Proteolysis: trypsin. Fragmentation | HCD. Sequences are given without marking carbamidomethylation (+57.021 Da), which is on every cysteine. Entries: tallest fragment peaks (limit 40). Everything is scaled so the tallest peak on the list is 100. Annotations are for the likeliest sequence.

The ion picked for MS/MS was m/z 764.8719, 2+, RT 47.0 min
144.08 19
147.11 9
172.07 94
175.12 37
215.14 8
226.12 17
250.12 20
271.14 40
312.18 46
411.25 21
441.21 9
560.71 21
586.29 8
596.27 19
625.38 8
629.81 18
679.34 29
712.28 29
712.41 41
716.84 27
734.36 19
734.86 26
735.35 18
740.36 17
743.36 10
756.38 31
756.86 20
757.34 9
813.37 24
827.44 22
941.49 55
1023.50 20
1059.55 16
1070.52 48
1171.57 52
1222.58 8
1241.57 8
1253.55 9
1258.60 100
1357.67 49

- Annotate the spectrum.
  175.12 is y1 +R, 312.18 is y2 +H, 411.25 is y3 +V, 625.38 is y5 +TL, 712.41 is y6 +S, 827.44 is y7 +D, 941.49 is y8 +N, 1070.52 is y9 +E, 1171.57 is y10 +T, 586.29 is y10²⁺, 1258.60 is y11 +S, 629.81 is y11²⁺, 1357.67 is y12 +V, 679.34 is y12²⁺, 172.07 is b1 +(+43.01)-Q, 271.14 is b2 +V, 1241.57 is y11-NH3, 441.21 is b4-H2O, 144.08 is a1, 215.14 is int. TL

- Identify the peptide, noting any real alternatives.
  (+43.01)-QVSTENDSTLVHR
How sure: secure

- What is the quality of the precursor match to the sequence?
  We calculate m/z 764.8712, so the error is +1.0 ppm.

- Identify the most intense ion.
  mz=1258.60; ion=y11; description=the last 11 residues (STENDSTLVHR), charge 1+